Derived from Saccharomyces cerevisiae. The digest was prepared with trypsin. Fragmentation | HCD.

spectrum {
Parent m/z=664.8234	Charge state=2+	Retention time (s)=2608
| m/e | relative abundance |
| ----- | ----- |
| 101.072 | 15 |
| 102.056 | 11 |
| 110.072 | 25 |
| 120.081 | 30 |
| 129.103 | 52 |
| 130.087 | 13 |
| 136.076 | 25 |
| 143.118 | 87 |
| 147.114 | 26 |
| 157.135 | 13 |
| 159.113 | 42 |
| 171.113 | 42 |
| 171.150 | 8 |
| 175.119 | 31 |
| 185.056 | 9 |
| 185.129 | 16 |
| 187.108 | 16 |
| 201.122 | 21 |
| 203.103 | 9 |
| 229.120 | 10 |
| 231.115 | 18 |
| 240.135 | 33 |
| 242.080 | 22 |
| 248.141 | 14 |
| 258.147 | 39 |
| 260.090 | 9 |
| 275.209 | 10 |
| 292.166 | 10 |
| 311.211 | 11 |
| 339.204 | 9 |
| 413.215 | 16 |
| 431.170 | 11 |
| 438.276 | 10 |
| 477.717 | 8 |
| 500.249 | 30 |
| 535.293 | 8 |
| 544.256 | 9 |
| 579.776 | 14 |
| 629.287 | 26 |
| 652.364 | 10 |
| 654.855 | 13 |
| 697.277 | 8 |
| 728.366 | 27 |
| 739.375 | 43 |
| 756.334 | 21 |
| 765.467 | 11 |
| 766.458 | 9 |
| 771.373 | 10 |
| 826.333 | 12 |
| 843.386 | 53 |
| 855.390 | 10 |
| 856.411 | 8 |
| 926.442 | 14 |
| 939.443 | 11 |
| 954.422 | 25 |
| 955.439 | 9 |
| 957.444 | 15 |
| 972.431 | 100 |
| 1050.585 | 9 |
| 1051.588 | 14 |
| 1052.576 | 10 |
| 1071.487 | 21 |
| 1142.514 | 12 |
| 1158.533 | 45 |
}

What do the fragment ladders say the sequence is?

The precursor sits at m/z 664.8234 with charge 2+, so the neutral mass is 1327.632 Da.

y ladder, read from the C-terminal end, beginning with water plus a proton (19.018):
y1 147.114: +128.096 = K
y3 413.215: +266.101 = a gap that could be E + H
y4 500.249: +87.034 = S
y5 629.287: +129.038 = E
y6 728.366: +99.079 = V
y7 843.386: +115.020 = D
y8 972.431: +129.045 = E
y9 1071.487: +99.056 = V
y10 1158.533: +87.046 = S
MH+ minus the last y ion: 170.11 = a gap that could be A + V, or G + L/I

Take a proton (1.007) as the start and read the b series from the N-terminus:
b2 171.113: +170.106 = a gap that could be A + V, or G + L/I
b3 258.147: +87.034 = S

Combined: <gap 170.106>SVEDVES<gap 266.101>K. These steps give only the mass of each gap.

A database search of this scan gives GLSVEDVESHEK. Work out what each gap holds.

The gap of 170.106 is GL, calculated 170.106.
The gap of 266.101 is HE, calculated 266.102.
Total: 1327.626 Da calculated, 1327.632 Da from the precursor.

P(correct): 99%
Assigned peaks:
102.056,Imm-E
110.072,Imm-H
129.103,y1-H2O
130.087,y1-NH3
143.118,a2
147.114,y1
159.113,internal SV-CO
171.113,b2
187.108,internal SV
201.122,internal LS
229.120,internal VE
240.135,b3-H2O
258.147,b3
339.204,b4-H2O
413.215,y3
477.717,y8-H2O^2
500.249,y4
579.776,y10^2
629.287,y5
728.366,y6
843.386,y7
954.422,y8-H2O
972.431,y8
1071.487,y9
1158.533,y10